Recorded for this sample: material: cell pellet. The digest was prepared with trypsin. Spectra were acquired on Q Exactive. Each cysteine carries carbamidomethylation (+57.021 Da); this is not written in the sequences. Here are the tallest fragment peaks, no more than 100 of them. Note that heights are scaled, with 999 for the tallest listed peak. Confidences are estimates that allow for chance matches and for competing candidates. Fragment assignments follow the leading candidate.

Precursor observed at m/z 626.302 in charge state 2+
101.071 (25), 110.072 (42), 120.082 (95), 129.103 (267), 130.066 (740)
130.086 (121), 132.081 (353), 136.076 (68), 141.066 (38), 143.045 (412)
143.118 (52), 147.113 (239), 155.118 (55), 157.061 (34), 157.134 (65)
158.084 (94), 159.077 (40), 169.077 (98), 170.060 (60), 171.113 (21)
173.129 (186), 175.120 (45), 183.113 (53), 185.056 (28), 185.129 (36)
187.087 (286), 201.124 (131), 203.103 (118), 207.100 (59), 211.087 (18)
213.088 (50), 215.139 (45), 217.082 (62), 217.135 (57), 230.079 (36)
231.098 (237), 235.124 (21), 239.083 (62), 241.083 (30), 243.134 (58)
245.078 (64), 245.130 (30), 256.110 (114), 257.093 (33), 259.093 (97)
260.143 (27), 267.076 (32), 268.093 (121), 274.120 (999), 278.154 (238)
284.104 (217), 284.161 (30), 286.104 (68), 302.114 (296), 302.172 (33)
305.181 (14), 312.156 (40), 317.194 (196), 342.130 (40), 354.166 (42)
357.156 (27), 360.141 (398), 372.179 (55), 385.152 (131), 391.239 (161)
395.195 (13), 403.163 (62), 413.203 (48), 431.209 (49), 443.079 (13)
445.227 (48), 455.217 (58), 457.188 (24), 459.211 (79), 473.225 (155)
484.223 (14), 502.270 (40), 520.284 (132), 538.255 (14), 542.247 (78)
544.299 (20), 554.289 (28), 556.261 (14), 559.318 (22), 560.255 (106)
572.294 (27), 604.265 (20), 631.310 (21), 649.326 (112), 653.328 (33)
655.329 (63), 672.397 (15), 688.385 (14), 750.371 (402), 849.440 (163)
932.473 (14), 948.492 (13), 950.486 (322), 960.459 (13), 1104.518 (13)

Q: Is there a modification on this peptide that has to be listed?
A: No reportable modification.

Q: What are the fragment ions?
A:
| m/z | ion |
|---|---|
| 274.120 | a2 |
| 750.371 | y6 |
| 360.141 | int(TEE) |
| 950.486 | y8 |
| 302.114 | b2 |
| 129.103 | y1-H2O |
| 147.113 | y1 |
| 278.154 | y2 |
| 284.104 | b2-H2O |
| 849.440 | y7 |
| 391.239 | y3 |
| 473.225 | int(TEEL) |
| 520.284 | y4 |
| 385.152 | b3-H2O |
| 130.086 | y1-NH3 |
| 649.326 | y5 |
| 459.211 | int(VTEE) |
| 403.163 | b3 |
| 372.179 | int(EEL) |
| 354.166 | int(EEL-H2O) |
| 502.270 | y4-H2O |
| 342.130 | int(TEE-H2O) |
| 302.172 | int(TVT) |
| 284.161 | int(TVT-H2O) |
| 260.143 | y2-H2O |
| 631.310 | y5-H2O |
| 932.473 | y8-H2O |
| 484.223 | b4-H2O |

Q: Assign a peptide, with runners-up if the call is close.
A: DWTVTEELMK
Confidence in the match: firm
Lower-ranked matches: none

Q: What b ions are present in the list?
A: b2 and b3.

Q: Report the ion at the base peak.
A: The ion a2 accounts for m/z 274.120: the first 2 residues (DW), charge 1+, minus CO.